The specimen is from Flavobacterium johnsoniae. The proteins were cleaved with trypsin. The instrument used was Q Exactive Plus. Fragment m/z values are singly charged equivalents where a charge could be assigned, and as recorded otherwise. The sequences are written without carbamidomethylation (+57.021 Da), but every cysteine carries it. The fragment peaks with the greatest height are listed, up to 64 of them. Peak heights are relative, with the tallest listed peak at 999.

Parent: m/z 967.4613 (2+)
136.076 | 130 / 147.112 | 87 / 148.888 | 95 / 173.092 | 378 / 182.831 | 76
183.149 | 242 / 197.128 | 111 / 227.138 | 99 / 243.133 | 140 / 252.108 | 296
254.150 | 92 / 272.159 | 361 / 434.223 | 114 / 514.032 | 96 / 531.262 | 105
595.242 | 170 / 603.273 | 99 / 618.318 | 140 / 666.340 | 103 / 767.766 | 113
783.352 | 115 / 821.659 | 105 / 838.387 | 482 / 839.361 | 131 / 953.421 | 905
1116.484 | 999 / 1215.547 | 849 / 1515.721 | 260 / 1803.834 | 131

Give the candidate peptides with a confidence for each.
#1 TAVFSNVVYN(deam)GDDQIYK (confidence 98%)

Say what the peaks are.
147.11 y1, 666.34 y5, 838.39 y7, 953.42 y8, 1116.48 y9, 1215.55 y10, 1515.72 y13, 173.09 b2, 272.16 b3, 254.15 b3-H2O, 603.27 b6-NH3, 136.08 immonium Y

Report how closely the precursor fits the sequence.
The mass error is -1.3 ppm, as the calculated m/z is 967.4625.